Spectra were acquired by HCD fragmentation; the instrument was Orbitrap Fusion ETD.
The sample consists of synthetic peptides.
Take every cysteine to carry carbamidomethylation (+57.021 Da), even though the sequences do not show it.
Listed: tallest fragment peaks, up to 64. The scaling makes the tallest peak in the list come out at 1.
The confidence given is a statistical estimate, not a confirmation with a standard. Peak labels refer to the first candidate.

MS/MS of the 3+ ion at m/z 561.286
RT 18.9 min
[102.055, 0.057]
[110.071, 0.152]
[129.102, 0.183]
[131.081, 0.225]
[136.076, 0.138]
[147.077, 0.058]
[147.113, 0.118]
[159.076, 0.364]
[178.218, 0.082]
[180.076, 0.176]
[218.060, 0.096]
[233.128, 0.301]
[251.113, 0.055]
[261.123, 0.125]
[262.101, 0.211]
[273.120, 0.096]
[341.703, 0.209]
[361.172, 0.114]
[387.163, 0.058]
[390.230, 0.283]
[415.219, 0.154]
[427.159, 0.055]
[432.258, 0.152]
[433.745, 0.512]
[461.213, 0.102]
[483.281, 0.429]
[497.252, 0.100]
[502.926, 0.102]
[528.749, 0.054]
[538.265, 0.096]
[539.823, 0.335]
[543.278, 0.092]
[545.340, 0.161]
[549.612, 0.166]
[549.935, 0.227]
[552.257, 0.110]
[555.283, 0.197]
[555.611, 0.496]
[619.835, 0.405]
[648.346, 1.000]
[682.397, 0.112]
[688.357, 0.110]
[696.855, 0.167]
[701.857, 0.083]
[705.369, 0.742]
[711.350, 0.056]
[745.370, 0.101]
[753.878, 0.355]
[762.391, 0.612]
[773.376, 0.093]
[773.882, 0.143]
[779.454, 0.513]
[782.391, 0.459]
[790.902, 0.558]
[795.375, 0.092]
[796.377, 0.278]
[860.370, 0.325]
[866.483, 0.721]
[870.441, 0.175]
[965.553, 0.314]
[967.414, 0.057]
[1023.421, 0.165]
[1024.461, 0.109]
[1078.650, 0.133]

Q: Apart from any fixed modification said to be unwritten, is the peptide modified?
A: No, nothing to report.

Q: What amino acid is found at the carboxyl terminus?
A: Lysine, written K.

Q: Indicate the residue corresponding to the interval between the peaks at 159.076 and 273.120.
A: It works out to 114.044, which fits asparagine (N) (residue mass 114.043).

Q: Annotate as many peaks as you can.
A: {"147.113": "y1 +K", "432.258": "y3 +RE", "545.340": "y4 +I", "682.397": "y5 +H", "341.703": "y5^2", "779.454": "y6 +P", "390.230": "y6^2", "866.483": "y7 +S", "433.745": "y7^2", "965.553": "y8 +V", "483.281": "y8^2", "539.823": "y9^2 +L", "619.835": "y10^2 +C", "648.346": "y11^2 +G", "705.369": "y12^2 +N", "762.391": "y13^2 +N", "790.902": "y14^2 +G", "159.076": "b2 +TG", "273.120": "b3 +N", "387.163": "b4 +N", "129.102": "y1-H2O", "696.855": "y12-NH3^2", "753.878": "y13-NH3^2", "782.391": "y14-NH3^2", "427.159": "b5-NH3", "131.081": "a2", "555.283": "parent-H2O^3", "555.611": "parent-NH3^3", "218.060": "internal-GC", "102.055": "Imm-E", "110.071": "Imm-H"}

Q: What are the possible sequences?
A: TGNNGCLVSPHIREK, 0.99

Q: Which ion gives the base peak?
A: The peak at m/z 648.346 is y11^2: the last 11 residues (GCLVSPHIREK), charge 2+.

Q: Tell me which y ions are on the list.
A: y1, y3, y4, y5, y6, y7, y8, y9, y10, y11, y12, y13 and y14.

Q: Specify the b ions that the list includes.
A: b2, b3 and b4.